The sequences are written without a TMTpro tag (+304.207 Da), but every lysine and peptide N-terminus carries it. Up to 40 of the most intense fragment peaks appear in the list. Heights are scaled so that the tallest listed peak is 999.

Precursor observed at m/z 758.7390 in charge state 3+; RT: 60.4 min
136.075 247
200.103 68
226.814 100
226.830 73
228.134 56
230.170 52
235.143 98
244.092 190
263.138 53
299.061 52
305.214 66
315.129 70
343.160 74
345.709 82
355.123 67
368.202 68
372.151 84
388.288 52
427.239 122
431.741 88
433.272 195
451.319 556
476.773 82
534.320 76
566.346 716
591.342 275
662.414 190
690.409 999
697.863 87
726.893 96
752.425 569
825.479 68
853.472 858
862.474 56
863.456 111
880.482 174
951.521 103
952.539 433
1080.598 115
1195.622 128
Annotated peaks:
Y immonium: 136.075
int(QA): 200.103
int(VQ): 228.134
int(VY-CO): 235.143
int(QD): 244.092
int(VY): 263.138
whole tag: 305.214
int(DQA): 315.129
int(VQD): 343.160
y3-NH3^2+: 368.202
int(QDQ): 372.151
y4-H2O^2+: 431.741
b1: 433.272
y1: 451.319
b2: 534.320
y2: 566.346
b3: 591.342
a4: 662.414
b4: 690.409
y3: 752.425
a5: 825.479
b5: 853.472
y4-H2O: 862.474
y4-NH3: 863.456
y4: 880.482
y5: 951.521
b6: 952.539
b7: 1080.598
b8: 1195.622
Top candidate: QTGVYVQDQAQWDK
Probability: 99%
PTMs: only the fixed ones; Formula: C89[13C]14H158N22[15N]4O31; Calculated monoisotopic mass: 2273.1937 Da; Error: +0.6 ppm; Intensity explained: 89%; Cleavages seen: 13 of 13; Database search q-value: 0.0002; Order not fixed by the main ion series: none

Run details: The sample was digested using trypsin. Spectrometer: Orbitrap Fusion Lumos.